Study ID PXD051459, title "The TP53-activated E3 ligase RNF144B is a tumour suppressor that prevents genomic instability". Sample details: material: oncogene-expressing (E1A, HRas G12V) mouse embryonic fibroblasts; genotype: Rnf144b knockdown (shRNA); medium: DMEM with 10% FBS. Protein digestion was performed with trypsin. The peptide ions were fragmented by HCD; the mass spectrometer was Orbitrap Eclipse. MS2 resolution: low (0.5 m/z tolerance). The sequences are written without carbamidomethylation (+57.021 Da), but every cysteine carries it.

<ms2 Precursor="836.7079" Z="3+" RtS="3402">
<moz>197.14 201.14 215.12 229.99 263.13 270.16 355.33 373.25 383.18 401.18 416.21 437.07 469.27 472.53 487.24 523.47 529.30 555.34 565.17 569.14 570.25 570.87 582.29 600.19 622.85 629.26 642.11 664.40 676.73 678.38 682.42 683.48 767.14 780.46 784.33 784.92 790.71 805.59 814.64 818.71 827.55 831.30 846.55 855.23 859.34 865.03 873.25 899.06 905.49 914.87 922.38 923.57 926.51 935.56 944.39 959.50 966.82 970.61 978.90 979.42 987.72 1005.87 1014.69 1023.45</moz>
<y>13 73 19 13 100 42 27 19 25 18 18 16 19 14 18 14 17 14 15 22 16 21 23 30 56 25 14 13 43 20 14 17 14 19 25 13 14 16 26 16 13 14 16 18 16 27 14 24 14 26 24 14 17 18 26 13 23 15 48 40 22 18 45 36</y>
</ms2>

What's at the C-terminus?
M (methionine).

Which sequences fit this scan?
ISSIQATTAAGSGHPTSCCSAAEIM, probability 99%

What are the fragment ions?
b2: 201.14
y2: 263.13
b3-H2O: 270.16
b4-H2O: 383.18
b4: 401.18
b5: 529.30
b6-H2O: 582.29
b6: 600.19
b14++: 642.11
y12++: 682.42
b17++ or b8-H2O: 784.33
b9: 873.25
b10-H2O: 926.51
b10 or b19++: 944.39
b20-H2O++: 978.90
b21-H2O++: 1014.69
b21++: 1023.45

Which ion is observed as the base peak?
At m/z 263.13 the ion is y2, which denotes the last 2 residues (IM), charge 1+.

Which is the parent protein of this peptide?
Transketolase (Tkt, P40142), residues 24 to 48.

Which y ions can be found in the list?
y2 and y12.

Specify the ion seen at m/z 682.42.
m/z: 682.42 | Ion: y12++ | Description: the last 12 residues (HPTSCCSAAEIM), charge 2+